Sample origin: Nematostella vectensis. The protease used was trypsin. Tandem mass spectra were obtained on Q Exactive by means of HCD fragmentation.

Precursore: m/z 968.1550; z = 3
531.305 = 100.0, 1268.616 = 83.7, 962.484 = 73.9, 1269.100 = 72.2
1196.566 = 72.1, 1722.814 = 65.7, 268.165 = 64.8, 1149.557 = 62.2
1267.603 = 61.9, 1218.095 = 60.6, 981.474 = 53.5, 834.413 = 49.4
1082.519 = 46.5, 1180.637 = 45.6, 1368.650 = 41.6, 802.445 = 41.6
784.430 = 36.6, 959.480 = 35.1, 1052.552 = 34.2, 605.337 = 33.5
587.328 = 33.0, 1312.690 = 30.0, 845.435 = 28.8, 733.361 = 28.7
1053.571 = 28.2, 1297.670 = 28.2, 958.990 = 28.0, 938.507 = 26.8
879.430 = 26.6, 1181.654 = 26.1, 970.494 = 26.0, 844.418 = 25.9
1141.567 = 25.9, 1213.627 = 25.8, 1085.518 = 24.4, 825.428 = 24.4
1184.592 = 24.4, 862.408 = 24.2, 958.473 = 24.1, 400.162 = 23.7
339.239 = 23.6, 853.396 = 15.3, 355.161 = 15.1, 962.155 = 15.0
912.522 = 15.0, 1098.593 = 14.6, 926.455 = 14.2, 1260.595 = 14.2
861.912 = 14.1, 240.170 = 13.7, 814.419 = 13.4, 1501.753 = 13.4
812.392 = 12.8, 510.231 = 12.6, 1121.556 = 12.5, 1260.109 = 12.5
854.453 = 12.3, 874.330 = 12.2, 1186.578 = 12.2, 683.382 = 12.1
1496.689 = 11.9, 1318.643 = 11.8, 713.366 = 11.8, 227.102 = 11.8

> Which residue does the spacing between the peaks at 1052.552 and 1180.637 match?
The difference is 128.085, which corresponds to lysine (K), residue mass 128.095.

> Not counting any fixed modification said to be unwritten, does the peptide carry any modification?
No, none to report.

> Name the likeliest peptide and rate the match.
GPIVTHGYLNKPEQTANTFTSDGWLR
Probability: 0.99

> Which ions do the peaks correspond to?
  227.102 internal-PE
  240.170 a3
  268.165 b3
  355.161 internal-PEQ
  531.305 y4
  587.328 b6-H2O
  605.337 b6
  733.361 y6
  825.428 b8
  834.413 y7
  845.435 b16-NH3(2+)
  853.396 y15-NH3(2+)
  861.912 y15(2+)
  862.408 y15(2+) iso1
  938.507 b9
  962.155 prec-H2O(3+)
  962.484 prec-NH3(3+)
  981.474 y8
  1052.552 b10
  1082.519 y9
  1149.557 y20(2+)
  1180.637 b11
  1186.578 b22(2+)
  1196.566 y10
  1218.095 y21(2+)
  1260.109 y22-NH3(2+)
  1267.603 y11
  1268.616 y22(2+)
  1368.650 y12
  1496.689 y13
  1722.814 y15
Probable second peptide in the scan: GFTGFIVDADTPGVTPGRK (2+, m/z 968.00): b5 510.231, y9 912.522, y11 1098.593, y13 1312.690